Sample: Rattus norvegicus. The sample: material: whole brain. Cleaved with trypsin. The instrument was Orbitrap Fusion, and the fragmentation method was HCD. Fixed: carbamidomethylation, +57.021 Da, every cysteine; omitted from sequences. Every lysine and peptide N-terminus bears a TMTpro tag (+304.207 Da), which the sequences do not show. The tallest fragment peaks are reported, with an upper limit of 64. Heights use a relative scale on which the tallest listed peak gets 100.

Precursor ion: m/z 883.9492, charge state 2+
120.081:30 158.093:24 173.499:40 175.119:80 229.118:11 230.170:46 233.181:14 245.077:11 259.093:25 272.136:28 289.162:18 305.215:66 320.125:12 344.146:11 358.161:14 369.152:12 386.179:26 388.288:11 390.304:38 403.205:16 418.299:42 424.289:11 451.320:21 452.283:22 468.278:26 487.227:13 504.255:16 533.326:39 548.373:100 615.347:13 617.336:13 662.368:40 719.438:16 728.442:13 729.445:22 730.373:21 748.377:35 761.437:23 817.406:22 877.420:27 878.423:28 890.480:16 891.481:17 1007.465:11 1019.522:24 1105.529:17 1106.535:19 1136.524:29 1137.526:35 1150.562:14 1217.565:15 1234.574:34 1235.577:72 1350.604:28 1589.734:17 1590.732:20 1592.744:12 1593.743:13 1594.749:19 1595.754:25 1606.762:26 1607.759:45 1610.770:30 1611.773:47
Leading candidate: IDEVEEMLTNNR
Probability: 0.99
Modified residues: only the fixed ones
Chemical formula: C67[13C]7H124N18[15N]2O27S
Bonds covered: 11 of 11
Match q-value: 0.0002
Organism: Rattus norvegicus
Stretches of unproven order: none
Matched peaks: y1 +R (175.119), y2 +N (289.162), y3 +N (403.205), y4 +T (504.255), y5 +L (617.336), y6 +M (748.377), y7 +E (877.420), y9 +VE (1105.529), y10 +E (1234.574), b1 +I (418.299), b2 +D (533.326), b3 +E (662.368), b4 +V (761.437), b5 +E (890.480), b6 +E (1019.522), b7 +M (1150.562), y1-NH3 (158.093), y2-NH3 (272.136), y3-NH3 (386.179), y4-NH3 (487.227), y6-H2O (730.373), a1 (390.304), int(DEV) (344.146), int(EVE) (358.161), whole tag (305.215), y7 M+1 (878.423), b5 M+1 (891.481), y9 M+1 (1106.535)